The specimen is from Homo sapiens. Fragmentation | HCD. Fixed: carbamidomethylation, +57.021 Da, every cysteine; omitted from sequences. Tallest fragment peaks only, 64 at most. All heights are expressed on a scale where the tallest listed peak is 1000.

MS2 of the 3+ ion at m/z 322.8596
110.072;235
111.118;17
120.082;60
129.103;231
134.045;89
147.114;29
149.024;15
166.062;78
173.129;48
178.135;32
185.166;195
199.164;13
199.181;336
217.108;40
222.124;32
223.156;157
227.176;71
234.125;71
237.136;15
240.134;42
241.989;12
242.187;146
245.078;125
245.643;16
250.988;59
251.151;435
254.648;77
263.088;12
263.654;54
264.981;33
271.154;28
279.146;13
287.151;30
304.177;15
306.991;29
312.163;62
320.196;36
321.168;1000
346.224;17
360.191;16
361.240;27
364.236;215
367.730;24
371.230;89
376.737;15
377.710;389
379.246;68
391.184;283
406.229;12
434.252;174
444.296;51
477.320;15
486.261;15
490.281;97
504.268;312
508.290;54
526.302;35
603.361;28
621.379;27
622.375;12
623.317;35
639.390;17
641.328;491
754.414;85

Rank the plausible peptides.
VILHLKED (0.99)

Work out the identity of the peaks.
110.07 (H immonium), 134.05 (y1), 185.17 (a2), 199.18 (internal IL-CO), 223.16 (internal LH-CO), 227.18 (internal IL), 242.19 (internal LK), 245.08 (y2-H2O), 251.15 (internal LH), 263.09 (y2), 312.16 (y5-H2O++), 321.17 (y5++), 364.24 (internal ILH), 371.23 (internal LKE), 377.71 (y6++), 379.25 (internal HLK), 391.18 (y3), 434.25 (y7++), 477.32 (internal ILHL), 486.26 (y4-H2O), 504.27 (y4), 508.29 (internal HLKE), 623.32 (y5-H2O), 641.33 (y5), 754.41 (y6)

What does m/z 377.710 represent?
Assignment for m/z 377.710: y6++, i.e. the last 6 residues (LHLKED), charge 2+.